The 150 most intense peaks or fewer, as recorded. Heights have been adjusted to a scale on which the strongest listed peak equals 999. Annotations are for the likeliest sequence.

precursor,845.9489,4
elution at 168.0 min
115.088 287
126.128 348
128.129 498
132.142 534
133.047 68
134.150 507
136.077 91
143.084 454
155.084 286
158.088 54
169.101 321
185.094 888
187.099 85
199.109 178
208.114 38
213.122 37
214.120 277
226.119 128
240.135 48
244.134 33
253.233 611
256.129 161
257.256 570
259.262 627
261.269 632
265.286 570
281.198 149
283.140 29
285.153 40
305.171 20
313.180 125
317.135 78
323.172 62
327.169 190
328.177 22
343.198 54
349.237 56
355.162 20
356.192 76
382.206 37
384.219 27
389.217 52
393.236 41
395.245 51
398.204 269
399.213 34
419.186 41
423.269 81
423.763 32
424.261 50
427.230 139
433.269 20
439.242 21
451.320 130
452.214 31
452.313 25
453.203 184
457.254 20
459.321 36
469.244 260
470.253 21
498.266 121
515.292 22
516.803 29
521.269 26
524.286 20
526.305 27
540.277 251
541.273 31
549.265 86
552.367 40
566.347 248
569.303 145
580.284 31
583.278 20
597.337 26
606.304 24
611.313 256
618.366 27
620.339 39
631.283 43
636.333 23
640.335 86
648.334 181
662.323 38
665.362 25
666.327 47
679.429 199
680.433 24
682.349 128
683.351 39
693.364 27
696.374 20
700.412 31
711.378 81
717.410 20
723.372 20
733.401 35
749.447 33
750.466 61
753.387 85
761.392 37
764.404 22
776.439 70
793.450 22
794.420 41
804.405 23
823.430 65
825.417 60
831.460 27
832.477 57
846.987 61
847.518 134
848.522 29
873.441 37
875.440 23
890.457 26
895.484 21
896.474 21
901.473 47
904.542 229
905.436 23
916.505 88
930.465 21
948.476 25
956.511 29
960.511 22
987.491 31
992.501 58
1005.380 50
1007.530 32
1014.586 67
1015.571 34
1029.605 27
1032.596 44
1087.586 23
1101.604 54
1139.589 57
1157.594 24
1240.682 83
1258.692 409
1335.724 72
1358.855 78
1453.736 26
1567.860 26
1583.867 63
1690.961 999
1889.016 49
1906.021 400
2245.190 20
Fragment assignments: 451.320 (y1 +K[TMTpro]); 566.347 (y2 +D); 679.429 (y3 +L); 750.466 (y4 +A); 424.261 (y5++ +P); 904.542 (y6 +G); 1032.596 (y7 +Q); 516.803 (y7++); 1258.692 (y9 +PE); 1583.867 (y12 +PEV); 1906.021 (y15 +PPQ); 2245.190 (y19); 185.094 (b2 +[Acetyl]-AA); 256.129 (b3 +A); 327.169 (b4 +A); 398.204 (b5 +A); 469.244 (b6 +A); 540.277 (b7 +A); 611.313 (b8 +A); 682.349 (b9 +A); 753.387 (b10 +A); 1014.586 (y7-H2O); 1015.571 (y7-NH3); 1240.682 (y9-H2O); 896.474 (y14-NH3++); 214.120 (internal AAA); 226.119 (internal GPA); 283.140 (internal GPQ); 285.153 (internal AAAA); 323.172 (internal PQP); 355.162 (internal QPE); 452.214 (internal PQPE); 549.265 (internal PPQPE); 648.334 (internal PPQPEV); 126.128 (tag reporter); 128.129 (tag reporter); 132.142 (tag reporter); 134.150 (tag reporter); 680.433 (y3 M+1); 683.351 (b9 M+1)
Suggested sequence: [Acetyl]-AAAAAAAAAAAAAAVGGPQPPQPEVPEQGPALDK[TMTpro]
Estimated confidence: 99%
Elemental formula: C142[13C]7H239N39[15N]2O48
Monoisotopic mass: 3379.7697 Da
Share of listed intensity explained: 42%
Bonds covered: 20 of 33
Taxon: Cricetulus griseus
Observed mass: 3379.766 Da
Residues the ladder does not order: A1-A2, A11-V15, G16-Q19, P20-Q22, P23-V25, P26-E27

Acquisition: Species sampled: Cricetulus griseus. Cell pellets lysed in RIPA, reduced/alkylated, on-bead trypsin digestion (KingFisher), TMTpro 16plex labeling, mixed, high-pH reversed-phase fractionation; nanoLC on Aurora C18 column with timsTOF Pro in DDA-PASEF positive mode. Sample details: run type: fraction series; strain: CHO-K1 GS; material: cells; extract: tryptic peptides, high pH reversed-phase fraction; fraction: fraction 3. Protein cleavage by trypsin. MS used: timsTOF Pro.